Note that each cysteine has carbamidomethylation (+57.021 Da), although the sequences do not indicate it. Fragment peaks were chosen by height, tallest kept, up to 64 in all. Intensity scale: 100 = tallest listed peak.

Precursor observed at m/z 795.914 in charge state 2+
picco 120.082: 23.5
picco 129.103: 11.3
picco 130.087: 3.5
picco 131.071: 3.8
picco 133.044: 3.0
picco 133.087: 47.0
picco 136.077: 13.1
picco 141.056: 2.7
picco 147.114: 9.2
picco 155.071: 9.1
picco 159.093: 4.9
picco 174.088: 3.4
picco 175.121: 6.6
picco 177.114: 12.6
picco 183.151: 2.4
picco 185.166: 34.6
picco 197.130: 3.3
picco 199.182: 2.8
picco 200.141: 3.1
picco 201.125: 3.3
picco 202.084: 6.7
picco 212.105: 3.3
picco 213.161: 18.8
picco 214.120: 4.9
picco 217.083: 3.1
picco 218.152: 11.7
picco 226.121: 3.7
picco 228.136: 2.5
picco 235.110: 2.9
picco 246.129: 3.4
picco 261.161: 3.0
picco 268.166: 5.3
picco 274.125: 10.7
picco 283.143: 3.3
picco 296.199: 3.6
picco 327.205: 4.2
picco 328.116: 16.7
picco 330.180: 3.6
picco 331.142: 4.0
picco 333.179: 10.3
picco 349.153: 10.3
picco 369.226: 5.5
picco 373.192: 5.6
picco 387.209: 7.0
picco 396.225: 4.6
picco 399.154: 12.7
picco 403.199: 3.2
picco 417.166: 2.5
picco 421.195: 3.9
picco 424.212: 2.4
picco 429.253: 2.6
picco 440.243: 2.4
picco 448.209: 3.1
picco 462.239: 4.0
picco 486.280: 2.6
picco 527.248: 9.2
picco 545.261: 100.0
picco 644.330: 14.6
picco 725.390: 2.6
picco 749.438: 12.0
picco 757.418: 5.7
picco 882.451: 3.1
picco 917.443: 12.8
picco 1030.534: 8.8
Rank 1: IVNSFLCLVPDDAK
Certainty: 0.99
Monoisotopic mass: 1589.8123 Da | Bonds covered: 11 of 13 | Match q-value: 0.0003 | Observed mass: 1589.813 Da | Residues whose order the peaks leave open: I1-V2, S4-F5
Labelled peaks:
120.082 → F immonium
129.103 → y1-H2O
130.087 → y1-NH3
133.044 → C(cam) immonium
147.114 → y1
174.088 → internal NS-CO
185.166 → a2
197.130 → internal VP
200.141 → y2-H2O
201.125 → y2-NH3
202.084 → internal NS
213.161 → b2
214.120 → internal VN
218.152 → y2
235.110 → internal SF
246.129 → internal LC-CO
261.161 → internal FL
274.125 → internal LC
327.205 → b3
328.116 → internal PDD
331.142 → internal NSF-H2O
333.179 → y3
349.153 → internal NSF
373.192 → internal CLV
387.209 → internal LCL
396.225 → b4-H2O
399.154 → internal PDDA
421.195 → internal FLC
448.209 → y4
462.239 → internal NSFL
486.280 → internal LCLV
527.248 → y5-H2O
545.261 → y5
644.330 → y6
757.418 → y7
917.443 → y8
1030.534 → y9

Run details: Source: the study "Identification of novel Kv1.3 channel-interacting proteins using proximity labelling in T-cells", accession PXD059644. In terms of species, the sample is from Homo sapiens. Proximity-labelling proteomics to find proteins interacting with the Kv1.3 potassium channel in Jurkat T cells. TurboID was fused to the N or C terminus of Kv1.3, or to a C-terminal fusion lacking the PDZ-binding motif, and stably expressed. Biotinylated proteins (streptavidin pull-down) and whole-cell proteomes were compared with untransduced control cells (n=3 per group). The sample: strain: Jurkat clone E6-1; material: cells; medium: RPMI-1640 with 10% FBS. Proteins were proteolysed with trypsin. The mass spectrometer was Q Exactive. Fragments with a clear isotope pattern were recalculated as singly charged ions.